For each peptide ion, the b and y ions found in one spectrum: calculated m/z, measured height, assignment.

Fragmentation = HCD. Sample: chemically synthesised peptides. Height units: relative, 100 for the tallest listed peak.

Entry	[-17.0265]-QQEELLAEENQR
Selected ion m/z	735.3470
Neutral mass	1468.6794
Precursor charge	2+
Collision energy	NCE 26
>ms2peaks
• 175.12 → 4 = y1
• 240.10 → 17 = b2
• 303.18 → 3 = y2
• 369.14 → 22 = b3
• 417.22 → 12 = y3
• 498.18 → 76 = b4
• 546.26 → 25 = y4
• 611.27 → 53 = b5
• 675.31 → 47 = y5
• 724.35 → 19 = b6
• 746.34 → 100 = y6
• 795.39 → 6 = b7
• 859.43 → 57 = y7
• 972.51 → 19 = y8
• 1101.55 → 4 = y9
• 1230.60 → 1 = y10

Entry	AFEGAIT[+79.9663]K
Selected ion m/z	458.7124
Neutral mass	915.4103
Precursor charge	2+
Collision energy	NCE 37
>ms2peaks
• 147.11 → 70 = y1
• 219.11 → 100 = b2
• 328.13 → 21 = y2
• 405.18 → 9 = b4
• 569.27 → 44 = y5
• 698.31 → 12 = y6

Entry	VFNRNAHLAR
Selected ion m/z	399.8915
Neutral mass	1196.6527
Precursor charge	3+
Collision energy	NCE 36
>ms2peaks
• 175.12 → 100 = y1
• 246.16 → 36 = y2
• 248.65 → 13 = y4++
• 284.17 → 3 = y5++
• 359.24 → 69 = y3
• 419.24 → 8 = y7++
• 476.27 → 45 = y8++
• 476.76 → 19 = b8++
• 496.30 → 32 = y4
• 517.29 → 11 = b4
• 549.80 → 88 = y9++
• 567.34 → 18 = y5
• 631.33 → 17 = b5
• 681.38 → 30 = y6
• 702.37 → 9 = b6

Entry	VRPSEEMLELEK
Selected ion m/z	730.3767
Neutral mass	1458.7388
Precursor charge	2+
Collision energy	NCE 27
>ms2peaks
• 147.11 → 60 = y1
• 256.18 → 42 = b2
• 276.16 → 49 = y2
• 389.24 → 51 = y3
• 415.20 → 6 = b7++
• 471.74 → 17 = b8++
• 518.28 → 18 = y4
• 536.26 → 47 = b9++
• 569.30 → 8 = b5
• 592.80 → 13 = b10++
• 602.79 → 18 = y10++
• 631.37 → 6 = y5
• 657.32 → 9 = b11++
• 680.84 → 3 = y11++
• 698.35 → 17 = b6
• 762.41 → 8 = y6
• 829.39 → 27 = b7
• 891.45 → 6 = y7
• 942.47 → 30 = b8
• 1020.49 → 1 = y8
• 1071.51 → 100 = b9
• 1107.52 → 2 = y9
• 1184.60 → 52 = b10
• 1204.58 → 45 = y10
• 1313.64 → 64 = b11

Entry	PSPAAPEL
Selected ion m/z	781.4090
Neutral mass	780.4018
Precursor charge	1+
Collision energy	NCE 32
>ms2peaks
• 185.09 → 17 = b2
• 261.14 → 4 = y2
• 282.14 → 7 = b3
• 353.18 → 46 = b4
• 358.20 → 100 = y3
• 424.22 → 65 = b5
• 429.23 → 22 = y4
• 521.27 → 3 = b6
• 597.32 → 37 = y6
• 650.31 → 4 = b7
• 684.36 → 3 = y7

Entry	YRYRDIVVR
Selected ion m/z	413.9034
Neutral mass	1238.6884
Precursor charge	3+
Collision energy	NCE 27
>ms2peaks
• 175.12 → 32 = y1
• 187.13 → 3 = y3++
• 274.19 → 24 = y2
• 320.17 → 25 = b2
• 373.26 → 47 = y3
• 377.69 → 100 = b5++
• 379.24 → 4 = y6++
• 434.23 → 12 = b6++
• 460.77 → 56 = y7++
• 483.76 → 49 = b7++
• 486.34 → 55 = y4
• 533.30 → 35 = b8++
• 601.37 → 19 = y5
• 966.52 → 1 = b7

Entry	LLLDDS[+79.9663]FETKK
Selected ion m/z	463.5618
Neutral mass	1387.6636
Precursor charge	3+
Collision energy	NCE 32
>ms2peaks
• 147.11 → 100 = y1
• 227.18 → 93 = b2
• 275.21 → 26 = y2
• 376.26 → 32 = y3
• 505.30 → 20 = y4
• 525.21 → 16 = y8++
• 581.76 → 28 = y9++
• 652.37 → 22 = y5
• 819.36 → 12 = y6
• 1049.42 → 16 = y8

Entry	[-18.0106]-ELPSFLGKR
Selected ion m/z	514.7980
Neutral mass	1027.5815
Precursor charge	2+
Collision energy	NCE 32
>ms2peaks
• 175.12 → 7 = y1
• 225.12 → 2 = b2
• 303.21 → 1 = y2
• 310.70 → 2 = y5++
• 322.18 → 2 = b3
• 354.21 → 3 = y6++
• 360.24 → 23 = y3
• 402.74 → 100 = y7++
• 409.21 → 3 = b4
• 473.32 → 20 = y4
• 556.28 → 2 = b5
• 620.39 → 18 = y5
• 707.42 → 30 = y6
• 804.47 → 16 = y7

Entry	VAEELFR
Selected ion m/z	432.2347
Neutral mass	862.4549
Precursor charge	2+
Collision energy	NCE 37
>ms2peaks
• 171.11 → 34 = b2
• 175.12 → 44 = y1
• 300.16 → 1 = b3
• 322.19 → 23 = y2
• 435.27 → 38 = y3
• 564.31 → 49 = y4
• 693.36 → 74 = y5
• 764.39 → 100 = y6

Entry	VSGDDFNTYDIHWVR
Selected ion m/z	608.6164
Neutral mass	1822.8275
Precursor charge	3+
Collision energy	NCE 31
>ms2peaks
• 175.12 → 74 = y1
• 187.11 → 55 = b2
• 274.19 → 38 = y2
• 355.71 → 17 = y5++
• 460.27 → 74 = y3
• 545.28 → 36 = y8++
• 597.33 → 74 = y4
• 602.30 → 29 = y9++
• 675.83 → 35 = y10++
• 710.41 → 55 = y5
• 733.35 → 37 = y11++
• 819.37 → 43 = y13++
• 825.44 → 95 = y6
• 862.89 → 62 = y14++
• 988.50 → 100 = y7
• 1089.55 → 81 = y8
• 1203.59 → 55 = y9
• 1350.66 → 20 = y10

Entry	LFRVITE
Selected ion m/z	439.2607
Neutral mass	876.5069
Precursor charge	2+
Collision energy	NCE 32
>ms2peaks
• 148.06 → 100 = y1
• 249.11 → 76 = y2
• 258.67 → 4 = b4++
• 261.16 → 5 = b2
• 365.73 → 4 = b6++
• 382.72 → 14 = y6++
• 417.26 → 60 = b3
• 516.33 → 69 = b4
• 617.36 → 62 = y5
• 629.41 → 81 = b5
• 730.46 → 24 = b6
• 764.43 → 79 = y6